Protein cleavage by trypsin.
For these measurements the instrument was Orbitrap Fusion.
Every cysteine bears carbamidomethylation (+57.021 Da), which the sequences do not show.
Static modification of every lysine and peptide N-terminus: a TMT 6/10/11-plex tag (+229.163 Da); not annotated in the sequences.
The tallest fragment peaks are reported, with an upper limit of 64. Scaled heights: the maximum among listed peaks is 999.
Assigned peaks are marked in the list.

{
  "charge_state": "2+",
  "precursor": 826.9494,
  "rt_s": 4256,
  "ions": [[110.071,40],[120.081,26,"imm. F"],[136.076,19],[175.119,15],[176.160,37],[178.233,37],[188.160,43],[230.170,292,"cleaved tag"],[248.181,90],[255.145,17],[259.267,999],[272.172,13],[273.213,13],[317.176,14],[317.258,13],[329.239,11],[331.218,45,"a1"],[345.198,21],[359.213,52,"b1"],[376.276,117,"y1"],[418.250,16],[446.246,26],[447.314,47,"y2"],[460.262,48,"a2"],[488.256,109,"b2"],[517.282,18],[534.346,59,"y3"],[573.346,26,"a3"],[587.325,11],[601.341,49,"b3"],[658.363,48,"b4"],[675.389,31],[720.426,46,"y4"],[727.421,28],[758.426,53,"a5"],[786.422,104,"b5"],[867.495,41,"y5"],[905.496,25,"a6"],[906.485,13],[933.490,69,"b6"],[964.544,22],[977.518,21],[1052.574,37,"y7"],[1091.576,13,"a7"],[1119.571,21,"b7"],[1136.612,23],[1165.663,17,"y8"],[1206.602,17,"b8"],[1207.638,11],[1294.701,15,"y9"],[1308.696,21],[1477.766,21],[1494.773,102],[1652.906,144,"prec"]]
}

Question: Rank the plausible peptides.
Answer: EELGQFWSAK
Confidence in the match: 0.90

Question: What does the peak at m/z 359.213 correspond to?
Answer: The peak at m/z 359.213 is assigned to b1, which represents the first residue (E), charge 1+.

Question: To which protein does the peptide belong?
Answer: Negative transcriptional regulator PadR (padR, P94443), residues 28 to 37.

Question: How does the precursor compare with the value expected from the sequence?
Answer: Theory gives m/z 826.9561; the error is then -8.0 ppm.